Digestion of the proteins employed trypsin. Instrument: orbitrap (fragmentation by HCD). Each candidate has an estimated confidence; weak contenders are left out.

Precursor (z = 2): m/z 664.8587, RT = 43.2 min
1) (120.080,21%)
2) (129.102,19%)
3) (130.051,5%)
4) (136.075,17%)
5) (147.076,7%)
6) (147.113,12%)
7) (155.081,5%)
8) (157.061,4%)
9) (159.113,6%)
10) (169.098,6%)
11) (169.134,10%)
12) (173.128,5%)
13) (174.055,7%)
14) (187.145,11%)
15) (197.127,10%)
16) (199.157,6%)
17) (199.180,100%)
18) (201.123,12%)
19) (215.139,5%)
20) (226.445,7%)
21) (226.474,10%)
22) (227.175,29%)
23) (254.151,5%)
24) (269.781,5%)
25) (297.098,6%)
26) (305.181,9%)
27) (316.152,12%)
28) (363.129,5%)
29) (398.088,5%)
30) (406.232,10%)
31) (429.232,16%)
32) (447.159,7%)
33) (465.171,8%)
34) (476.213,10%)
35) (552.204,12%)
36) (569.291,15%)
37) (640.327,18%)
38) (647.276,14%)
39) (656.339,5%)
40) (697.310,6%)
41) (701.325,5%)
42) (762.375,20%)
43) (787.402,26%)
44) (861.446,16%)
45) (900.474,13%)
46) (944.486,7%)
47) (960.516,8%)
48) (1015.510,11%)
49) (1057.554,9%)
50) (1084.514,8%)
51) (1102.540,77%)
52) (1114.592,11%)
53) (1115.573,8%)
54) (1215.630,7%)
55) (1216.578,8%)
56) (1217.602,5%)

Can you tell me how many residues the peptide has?
12 residues.

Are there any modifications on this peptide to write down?
No, none.

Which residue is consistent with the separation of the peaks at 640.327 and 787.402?
The separation is 147.075, consistent with phenylalanine (F) at residue mass 147.068.

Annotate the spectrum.
120.080: Imm-F | 129.102: y1-H2O | 136.075: Imm-Y | 147.113: y1 | 199.180: a2 | 201.123: y2-NH3 | 227.175: b2 | 305.181: y3 | 316.152: int(ISD) | 406.232: y4 | 429.232: b4 | 569.291: y5 | 640.327: y6 | 656.339: precursor-NH3^2 | 787.402: y7 | 900.474: y8 | 1015.510: y9 | 1084.514: y10-H2O | 1102.540: y10 | 1215.630: y11

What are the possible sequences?
IISDIFAYTSAK (confidence 0.99)
Probably mixed in: ITGPVVDVEFPR (2+), giving 215.139: b2 | 762.375: y6 | 861.446: y7 | 960.516: y8 | 1057.554: b10 | 1114.592: y10